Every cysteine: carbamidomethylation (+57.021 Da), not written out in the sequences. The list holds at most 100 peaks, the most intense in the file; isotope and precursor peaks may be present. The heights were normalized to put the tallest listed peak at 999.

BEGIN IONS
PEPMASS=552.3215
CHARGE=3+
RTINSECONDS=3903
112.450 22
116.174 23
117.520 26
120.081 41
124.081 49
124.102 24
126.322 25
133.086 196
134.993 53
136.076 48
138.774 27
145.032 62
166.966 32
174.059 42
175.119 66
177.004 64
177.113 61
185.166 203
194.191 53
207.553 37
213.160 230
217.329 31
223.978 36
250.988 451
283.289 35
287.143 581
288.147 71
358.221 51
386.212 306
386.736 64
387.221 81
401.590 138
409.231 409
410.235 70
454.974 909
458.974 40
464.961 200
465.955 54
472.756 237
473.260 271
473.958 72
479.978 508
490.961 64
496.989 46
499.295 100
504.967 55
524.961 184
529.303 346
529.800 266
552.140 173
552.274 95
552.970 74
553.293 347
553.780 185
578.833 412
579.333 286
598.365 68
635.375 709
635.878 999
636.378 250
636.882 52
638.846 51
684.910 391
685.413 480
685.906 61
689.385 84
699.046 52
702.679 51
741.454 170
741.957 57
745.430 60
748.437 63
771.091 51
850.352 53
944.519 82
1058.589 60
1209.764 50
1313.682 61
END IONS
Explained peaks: 175.119 = y1 +R; 409.231 = y3 +PH; 386.736 = y6 2+ +LHI; 944.519 = y8 +GD; 472.756 = y8 2+; 529.303 = y9 2+ +L; 578.833 = y10 2+ +V; 635.375 = y11 2+ +L; 684.910 = y12 2+ +V; 741.454 = y13 2+ +L; 174.059 = b1 +[Acetyl]-M; 287.143 = b2 +L; 386.212 = b3 +V; 499.295 = b4 +L; 598.365 = b5 +V; 358.221 = a3; 288.147 = b2 13C; 410.235 = y3 13C; 473.260 = y8 2+ 13C; 529.800 = y9 2+ 13C; 579.333 = y10 2+ 13C; 635.878 = y11 2+ 13C; 636.378 = y11 2+ 13C2; 636.882 = y11 2+ 13C3; 685.413 = y12 2+ 13C; 741.957 = y13 2+ 13C
Hits:
#1 [Acetyl]-MLVLVLGDLHIPHR (confident)
Formula: C76H127N21O18S | Calculated mass: 1653.9389 Da | Precursor mass error: +2.3 ppm | Share of listed intensity explained: 54% | From protein: Vacuolar protein sorting-associated protein 29 (VPS29, Q9UBQ0) | Observed mass: 1653.943 Da

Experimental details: The analysed material came from Homo sapiens. Digestion enzyme: trypsin. Fragment ions were generated by HCD.